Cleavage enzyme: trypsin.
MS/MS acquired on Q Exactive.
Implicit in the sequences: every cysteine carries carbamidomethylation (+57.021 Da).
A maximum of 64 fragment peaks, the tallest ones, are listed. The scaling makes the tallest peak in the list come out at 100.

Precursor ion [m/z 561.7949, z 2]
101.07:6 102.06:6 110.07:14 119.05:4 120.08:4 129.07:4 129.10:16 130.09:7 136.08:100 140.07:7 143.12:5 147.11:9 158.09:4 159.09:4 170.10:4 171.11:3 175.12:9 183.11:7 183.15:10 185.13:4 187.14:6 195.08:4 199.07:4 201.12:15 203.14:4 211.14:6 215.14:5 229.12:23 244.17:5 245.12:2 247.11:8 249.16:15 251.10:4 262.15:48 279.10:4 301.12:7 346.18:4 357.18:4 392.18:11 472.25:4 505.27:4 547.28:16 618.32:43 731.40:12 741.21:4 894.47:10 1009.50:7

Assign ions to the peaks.
175.12 is y1; 262.15 is y2; 547.28 is y5; 618.32 is y6; 731.40 is y7; 894.47 is y8; 1009.50 is y9; 229.12 is b2; 392.18 is b3; 505.27 is b4; 158.09 is y1-NH3; 245.12 is y2-NH3; 472.25 is y4-H2O; 201.12 is a2; 101.07 is int AG-CO; 129.07 is int AG; 143.12 is int GL-CO; 171.11 is int GL; 185.13 is int IA; 251.10 is int DY-CO; 279.10 is int DY; 357.18 is int AGLD; 136.08 is immonium Y

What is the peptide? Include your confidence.
IDYIAGLDSR (prob. 99%)

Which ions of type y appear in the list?
y1, y2, y5, y6, y7, y8 and y9.

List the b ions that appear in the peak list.
b2, b3 and b4.

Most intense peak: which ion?
That's immonium Y at m/z 136.08, in other words the immonium ion of tyrosine.

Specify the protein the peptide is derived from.
Adenine phosphoribosyltransferase (APRT, F6RHD5), residues 62 to 71.